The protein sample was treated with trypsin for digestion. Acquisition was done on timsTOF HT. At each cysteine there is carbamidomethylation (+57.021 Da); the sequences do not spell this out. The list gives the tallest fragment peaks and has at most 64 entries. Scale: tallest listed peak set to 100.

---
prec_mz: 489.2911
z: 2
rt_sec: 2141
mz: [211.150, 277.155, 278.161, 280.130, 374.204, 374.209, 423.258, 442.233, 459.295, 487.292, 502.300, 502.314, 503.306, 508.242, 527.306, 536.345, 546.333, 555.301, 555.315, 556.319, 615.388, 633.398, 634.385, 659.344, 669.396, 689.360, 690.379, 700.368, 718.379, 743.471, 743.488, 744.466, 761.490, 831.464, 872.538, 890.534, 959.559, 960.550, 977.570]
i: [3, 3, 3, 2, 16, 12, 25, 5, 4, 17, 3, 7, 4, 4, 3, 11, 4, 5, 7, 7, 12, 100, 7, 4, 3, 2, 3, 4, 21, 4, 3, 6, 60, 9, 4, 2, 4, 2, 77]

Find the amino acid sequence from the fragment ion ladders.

The precursor at m/z 489.2911 with charge 2+ has a neutral mass of 976.568 Da.

The y series is read from the C-terminus and starts from water plus a proton (19.018):
y 423.258: +404.240 = a gap, not read here
y 536.345: +113.087 = L/I
y 633.398: +97.053 = P
y 761.490: +128.092 = K
y 890.534: +129.044 = E
Whole peptide (MH+) minus the last y ion: 87.04 = S

With a proton (1.007) as the starting point, the b ladder from the N-terminus reads:
b 442.233: +441.226 = a gap, not read here
b 555.315: +113.082 = L/I
b 718.379: +163.064 = Y
b 831.464: +113.085 = L/I
Last b ion to whole peptide (MH+, less water): 128.10 = K

Matched peptide: SEKPLYLK. Calculated mass: 976.559 Da. Caveat: nothing in these steps tells L from I.

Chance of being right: 99%
What each peak is: y3 423.258; y4 536.345; y5 633.398; y6 761.490; y7 890.534; b4 442.233; b5 555.315; b5 2+ 278.161; b6 718.379; b7 831.464; y6-NH3 744.466; b6-H2O 700.368; a6 690.379; parent 977.570; internal LY 277.155; internal PLY 374.209; internal PLYL 487.292; internal KPLY 502.300